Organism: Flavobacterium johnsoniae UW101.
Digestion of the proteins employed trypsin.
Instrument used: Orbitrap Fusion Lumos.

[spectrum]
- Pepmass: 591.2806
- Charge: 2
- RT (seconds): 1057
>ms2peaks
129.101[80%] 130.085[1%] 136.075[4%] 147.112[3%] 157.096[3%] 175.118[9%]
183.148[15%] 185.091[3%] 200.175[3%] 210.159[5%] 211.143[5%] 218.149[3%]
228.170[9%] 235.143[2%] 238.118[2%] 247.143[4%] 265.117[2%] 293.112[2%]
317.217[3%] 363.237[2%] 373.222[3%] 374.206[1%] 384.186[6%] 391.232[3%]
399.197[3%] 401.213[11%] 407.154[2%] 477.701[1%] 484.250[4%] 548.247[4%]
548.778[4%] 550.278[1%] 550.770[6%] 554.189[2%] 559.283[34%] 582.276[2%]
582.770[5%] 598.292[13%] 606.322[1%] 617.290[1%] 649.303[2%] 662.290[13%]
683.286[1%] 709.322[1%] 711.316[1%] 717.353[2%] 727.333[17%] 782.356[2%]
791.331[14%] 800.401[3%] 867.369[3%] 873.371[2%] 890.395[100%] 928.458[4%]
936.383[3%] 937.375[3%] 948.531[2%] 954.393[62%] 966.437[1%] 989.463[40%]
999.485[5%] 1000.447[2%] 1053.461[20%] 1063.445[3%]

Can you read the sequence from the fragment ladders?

A precursor at m/z 591.2806 with charge 2+ means a neutral mass of 1180.547 Da.

Series: y; read from: C-terminus; start: water plus a proton (19.018):
y1 175.118: +156.100 = R
y3 401.213: +226.095 = a mass that would fit E + P
y4 548.247: +147.034 = M(+15.99)
y5 662.290: +114.043 = N
y6 791.331: +129.041 = E
y7 954.393: +163.062 = Y
y8 1053.461: +99.068 = V
From the last y ion up to MH+: 128.09 = K

From a start of one proton (1.007), the b ions read from the N-terminal end:
b2 228.170: +227.163 = a mass that would fit K + V
b3 391.232: +163.062 = Y

What the steps support is KVYENM[+15.9949]<gap 226.095>R; they leave the rest open.

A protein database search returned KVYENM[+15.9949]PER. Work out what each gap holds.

226.095 = PE (calculated 226.095)
Total: 1180.555 Da calculated, 1180.547 Da from the precursor.

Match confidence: almost certain
Fragment ions: {"imm(Y)": 136.075, "y1": 175.118, "a2": 200.175, "b2-H2O": 210.159, "b2-NH3": 211.143, "b2": 228.170, "a3": 363.237, "b3-H2O": 373.222, "b3-NH3": 374.206, "y3-NH3": 384.186, "b3": 391.232, "y3": 401.213, "internal-YEN": 407.154, "y7^2+": 477.701, "y4-CH4SO": 484.250, "y4": 548.247, "internal-YENM[+15.9949]": 554.189, "precursor-CH4SO^2+": 559.283, "precursor-H2O^2+": 582.276, "precursor-NH3^2+": 582.770, "y5-CH4SO": 598.292, "b5-NH3": 617.290, "y5": 662.290, "b6-CH4SO": 717.353, "y6-CH4SO": 727.333, "y6": 791.331, "y7-CH4SO": 890.395, "y7-H2O": 936.383, "y7-NH3": 937.375, "y7": 954.393, "y8-CH4SO": 989.463, "y8": 1053.461}